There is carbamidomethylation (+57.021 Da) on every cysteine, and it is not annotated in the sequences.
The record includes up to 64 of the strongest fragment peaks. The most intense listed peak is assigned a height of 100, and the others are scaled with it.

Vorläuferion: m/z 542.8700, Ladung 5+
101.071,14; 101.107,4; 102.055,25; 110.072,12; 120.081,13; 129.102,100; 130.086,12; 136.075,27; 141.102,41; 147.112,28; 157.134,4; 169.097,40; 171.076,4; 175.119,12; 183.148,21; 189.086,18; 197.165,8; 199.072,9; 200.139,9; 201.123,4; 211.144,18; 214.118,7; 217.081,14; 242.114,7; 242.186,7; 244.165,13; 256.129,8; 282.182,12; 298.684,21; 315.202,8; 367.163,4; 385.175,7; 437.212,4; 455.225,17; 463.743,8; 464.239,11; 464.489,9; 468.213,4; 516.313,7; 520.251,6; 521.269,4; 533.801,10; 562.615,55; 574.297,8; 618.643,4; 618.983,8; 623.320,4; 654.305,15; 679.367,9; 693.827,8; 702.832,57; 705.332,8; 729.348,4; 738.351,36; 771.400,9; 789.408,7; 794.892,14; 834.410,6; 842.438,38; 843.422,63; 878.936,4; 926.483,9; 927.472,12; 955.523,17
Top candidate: GGVGTTPASEPAPLAPHEDHQQRETK 90%
Elemental formula: C114H180N36O41
Cleavages seen: 10 of 25
Source protein: Calmin (CLMN, Q96JQ2)
Residues: 803-828
Taxon: Homo sapiens
Neutral mass: 2709.314 Da
Order not shown by the fragments: G1-V3, G4-E10, H17-D19, H20-T25
Fragment ions: 129.102 is y1-H2O, 843.422 is y14++, 702.832 is y11++, 562.615 is y14+++, 738.351 is y12++, 147.112 is y1, 102.055 is immonium E, 455.225 is b6-H2O, 654.305 is y10++, 794.892 is y13++, 101.071 is immonium Q, 110.072 is immonium H, 282.182 is int(APL), 927.472 is y16++, 130.086 is y1-NH3, 926.483 is y7, 693.827 is y11-H2O++, 618.983 is y16+++ 13C, 463.743 is y7++, 256.129 is int(PAS), 214.118 is b3, 834.410 is y14-H2O++, 729.348 is y12-H2O++, 878.936 is y15++, 101.107 is immonium K, 618.643 is y16+++

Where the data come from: The sample was sourced from Homo sapiens. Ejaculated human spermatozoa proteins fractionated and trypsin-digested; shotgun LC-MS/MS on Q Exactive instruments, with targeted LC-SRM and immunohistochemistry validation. Recorded for this sample: material: ejaculated spermatozoa. The protease here was trypsin. For these spectra the fragmentation method was HCD.